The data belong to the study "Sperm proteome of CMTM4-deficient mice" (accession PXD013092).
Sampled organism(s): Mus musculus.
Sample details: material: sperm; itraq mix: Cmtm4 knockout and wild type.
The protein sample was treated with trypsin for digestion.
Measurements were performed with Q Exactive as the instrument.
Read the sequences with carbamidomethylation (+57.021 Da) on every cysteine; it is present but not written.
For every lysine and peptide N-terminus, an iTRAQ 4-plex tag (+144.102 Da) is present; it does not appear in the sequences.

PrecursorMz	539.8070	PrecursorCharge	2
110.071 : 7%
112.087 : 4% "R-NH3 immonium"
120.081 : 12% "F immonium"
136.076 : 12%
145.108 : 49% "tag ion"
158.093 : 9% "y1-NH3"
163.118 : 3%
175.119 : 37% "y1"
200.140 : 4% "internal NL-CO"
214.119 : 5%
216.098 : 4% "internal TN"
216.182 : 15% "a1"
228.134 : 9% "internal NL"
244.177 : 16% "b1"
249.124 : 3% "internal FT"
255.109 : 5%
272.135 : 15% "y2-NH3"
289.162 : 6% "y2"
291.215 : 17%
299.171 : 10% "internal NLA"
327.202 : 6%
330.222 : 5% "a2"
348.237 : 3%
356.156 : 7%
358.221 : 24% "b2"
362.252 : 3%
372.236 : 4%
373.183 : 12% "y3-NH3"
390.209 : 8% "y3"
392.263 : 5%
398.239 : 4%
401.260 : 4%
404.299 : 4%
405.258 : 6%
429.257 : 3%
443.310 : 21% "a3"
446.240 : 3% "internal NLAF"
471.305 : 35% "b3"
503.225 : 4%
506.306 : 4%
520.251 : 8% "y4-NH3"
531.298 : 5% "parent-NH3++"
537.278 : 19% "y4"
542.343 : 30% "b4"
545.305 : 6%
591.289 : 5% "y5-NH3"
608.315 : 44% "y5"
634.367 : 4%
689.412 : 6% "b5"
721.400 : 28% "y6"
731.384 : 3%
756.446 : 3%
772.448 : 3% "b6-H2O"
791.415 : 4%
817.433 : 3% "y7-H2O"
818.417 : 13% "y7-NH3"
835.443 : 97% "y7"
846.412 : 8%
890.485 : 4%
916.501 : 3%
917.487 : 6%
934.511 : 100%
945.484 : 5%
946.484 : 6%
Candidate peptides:
  VNLAFTNR | near certain
Modifications: only the fixed ones; Mass error: -5.4 ppm; Backbone bonds with an ion: 7 of 7; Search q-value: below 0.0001; Species: Mus musculus; Neutral mass: 1077.599 Da